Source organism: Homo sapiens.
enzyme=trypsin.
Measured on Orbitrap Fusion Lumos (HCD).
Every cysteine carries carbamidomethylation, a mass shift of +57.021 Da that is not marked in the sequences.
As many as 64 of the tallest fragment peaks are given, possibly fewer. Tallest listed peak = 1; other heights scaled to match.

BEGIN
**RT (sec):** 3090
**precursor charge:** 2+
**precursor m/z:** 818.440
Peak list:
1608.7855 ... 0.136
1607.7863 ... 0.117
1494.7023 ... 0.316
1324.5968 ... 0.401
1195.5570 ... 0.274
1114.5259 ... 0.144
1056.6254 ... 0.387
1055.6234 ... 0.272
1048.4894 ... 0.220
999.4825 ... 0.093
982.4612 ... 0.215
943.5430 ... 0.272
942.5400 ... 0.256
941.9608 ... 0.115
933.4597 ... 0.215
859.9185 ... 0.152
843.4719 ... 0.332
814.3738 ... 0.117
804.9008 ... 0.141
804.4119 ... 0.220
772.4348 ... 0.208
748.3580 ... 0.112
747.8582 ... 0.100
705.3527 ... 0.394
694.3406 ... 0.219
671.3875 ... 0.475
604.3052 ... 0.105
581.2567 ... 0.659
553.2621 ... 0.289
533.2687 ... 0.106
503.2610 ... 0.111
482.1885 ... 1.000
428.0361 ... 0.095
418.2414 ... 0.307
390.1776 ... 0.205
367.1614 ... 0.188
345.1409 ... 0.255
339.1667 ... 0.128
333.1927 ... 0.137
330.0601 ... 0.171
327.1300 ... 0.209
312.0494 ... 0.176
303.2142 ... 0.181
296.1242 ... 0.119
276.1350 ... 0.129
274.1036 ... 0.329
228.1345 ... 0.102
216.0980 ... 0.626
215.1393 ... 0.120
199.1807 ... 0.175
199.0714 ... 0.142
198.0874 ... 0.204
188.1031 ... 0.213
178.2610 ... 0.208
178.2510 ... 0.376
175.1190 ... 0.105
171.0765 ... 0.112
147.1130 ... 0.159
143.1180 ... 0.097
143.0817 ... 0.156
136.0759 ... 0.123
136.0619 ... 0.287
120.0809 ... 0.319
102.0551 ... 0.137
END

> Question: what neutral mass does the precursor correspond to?
Evaluating 2 × (m/z − 1.00728) gives 1634.865 Da.

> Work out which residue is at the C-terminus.
Lysine, written K.

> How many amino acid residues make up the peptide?
16 residues long.

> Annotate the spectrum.
147.1130 y1, 274.1036 SAD internal, 296.1242 b3, 333.1927 y2, 339.1667 a4, 367.1614 b4, 482.1885 b5, 553.2621 a6, 581.2567 b6, 671.3875 y6, 694.3406 b7, 772.4348 y7, 843.4719 y8, 942.5400 y9, 943.5430 y9 13C, 1055.6234 y10

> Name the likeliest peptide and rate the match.
- [-17.0265]-QPSADVLVATPGALWK | 0.98

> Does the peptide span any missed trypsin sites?
Zero.

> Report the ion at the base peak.
The signal at m/z 482.1885 is annotated b5: the first 5 residues (QPSAD), charge 1+.

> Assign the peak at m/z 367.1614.
That's b4 at m/z 367.1614, in other words the first 4 residues (QPSA), charge 1+.

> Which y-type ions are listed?
y1, y2, y6, y7, y8, y9 and y10.